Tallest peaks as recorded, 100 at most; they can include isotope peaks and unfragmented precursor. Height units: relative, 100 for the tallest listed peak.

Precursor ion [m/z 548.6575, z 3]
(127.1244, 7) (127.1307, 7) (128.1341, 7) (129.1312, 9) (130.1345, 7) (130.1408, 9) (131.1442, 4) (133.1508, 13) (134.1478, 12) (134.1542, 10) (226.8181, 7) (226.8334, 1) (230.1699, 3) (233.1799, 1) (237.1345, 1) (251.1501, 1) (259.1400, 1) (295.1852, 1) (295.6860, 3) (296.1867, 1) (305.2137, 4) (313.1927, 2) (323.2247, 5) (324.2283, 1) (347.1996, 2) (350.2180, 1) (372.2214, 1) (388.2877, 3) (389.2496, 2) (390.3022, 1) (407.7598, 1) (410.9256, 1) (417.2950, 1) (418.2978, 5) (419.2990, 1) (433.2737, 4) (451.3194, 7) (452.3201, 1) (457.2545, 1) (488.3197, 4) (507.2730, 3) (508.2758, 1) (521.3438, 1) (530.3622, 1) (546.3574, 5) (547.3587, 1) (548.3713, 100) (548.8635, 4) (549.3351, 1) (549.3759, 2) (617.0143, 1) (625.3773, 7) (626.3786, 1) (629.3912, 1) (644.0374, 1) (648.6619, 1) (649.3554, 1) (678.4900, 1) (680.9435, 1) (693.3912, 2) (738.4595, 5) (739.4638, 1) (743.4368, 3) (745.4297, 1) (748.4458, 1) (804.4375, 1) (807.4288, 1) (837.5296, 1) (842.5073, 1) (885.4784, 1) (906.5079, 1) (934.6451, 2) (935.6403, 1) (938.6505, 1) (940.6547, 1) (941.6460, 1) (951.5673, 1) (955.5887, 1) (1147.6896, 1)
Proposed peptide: (tmtpro)-QLM(ox)NVLHVITR
Assignment confidence: 99%
Not ruled out: -
Matched intensity: 44% | Cleavages seen: 8 of 10 | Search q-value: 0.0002
Annotated peaks:
127.1244,tag reporter
127.1307,tag reporter
128.1341,tag reporter
129.1312,tag reporter
130.1345,tag reporter
130.1408,tag reporter
131.1442,tag reporter
133.1508,tag reporter
134.1478,tag reporter
134.1542,tag reporter
259.1400,y2-NH3
305.2137,whole tag
313.1927,y5++
350.2180,internal VLH
372.2214,y3-NH3
389.2496,y3
433.2737,b1
488.3197,y4
546.3574,b2
547.3587,b2 iso1
625.3773,y5
626.3786,y5 iso1
629.3912,b3-CH4SO
693.3912,b3
738.4595,y6
739.4638,y6 iso1
743.4368,b4-CH4SO
807.4288,b4
837.5296,y7
842.5073,b5-CH4SO
906.5079,b5
951.5673,y8
955.5887,b6-CH4SO
1147.6896,y10-CH4SO

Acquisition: Digestion enzyme: trypsin. Measured on Orbitrap Fusion Lumos.